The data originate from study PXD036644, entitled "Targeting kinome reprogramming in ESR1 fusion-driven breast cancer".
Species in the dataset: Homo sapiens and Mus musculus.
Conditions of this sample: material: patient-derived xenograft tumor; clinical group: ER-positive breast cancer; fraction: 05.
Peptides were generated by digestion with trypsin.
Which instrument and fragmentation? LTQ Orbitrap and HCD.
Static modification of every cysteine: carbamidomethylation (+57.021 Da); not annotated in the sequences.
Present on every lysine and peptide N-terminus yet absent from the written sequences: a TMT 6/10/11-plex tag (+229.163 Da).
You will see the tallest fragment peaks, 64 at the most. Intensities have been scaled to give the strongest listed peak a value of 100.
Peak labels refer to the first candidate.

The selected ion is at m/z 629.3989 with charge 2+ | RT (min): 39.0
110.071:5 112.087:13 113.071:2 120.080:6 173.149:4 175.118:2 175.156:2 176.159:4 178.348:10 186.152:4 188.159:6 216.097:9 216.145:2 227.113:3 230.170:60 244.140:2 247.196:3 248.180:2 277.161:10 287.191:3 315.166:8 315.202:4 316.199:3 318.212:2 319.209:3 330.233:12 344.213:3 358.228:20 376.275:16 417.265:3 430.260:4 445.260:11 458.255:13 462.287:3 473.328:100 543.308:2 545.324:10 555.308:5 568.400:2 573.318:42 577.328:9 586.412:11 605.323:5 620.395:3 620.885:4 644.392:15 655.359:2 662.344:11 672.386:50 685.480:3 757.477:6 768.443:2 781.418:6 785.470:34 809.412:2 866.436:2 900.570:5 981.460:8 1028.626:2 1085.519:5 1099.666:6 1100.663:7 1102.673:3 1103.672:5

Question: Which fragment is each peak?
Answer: 376.275 = y1, 473.328 = y2, 586.412 = y3, 685.480 = y4, 900.570 = y6, 358.228 = b1, 445.260 = b2, 573.318 = b3, 672.386 = b4, 785.470 = b5, 568.400 = y3-H2O, 555.308 = b3-H2O, 655.359 = b4-NH3, 768.443 = b5-NH3, 330.233 = a1, 417.265 = a2, 545.324 = a3, 644.392 = a4, 757.477 = a5, 620.395 = p-H2O²⁺, 620.885 = p-NH3²⁺, 216.097 = internal SQ, 315.166 = internal SQV, 230.170 = cleaved tag

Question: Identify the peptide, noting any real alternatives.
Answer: QSQVIPK
Reliability: confident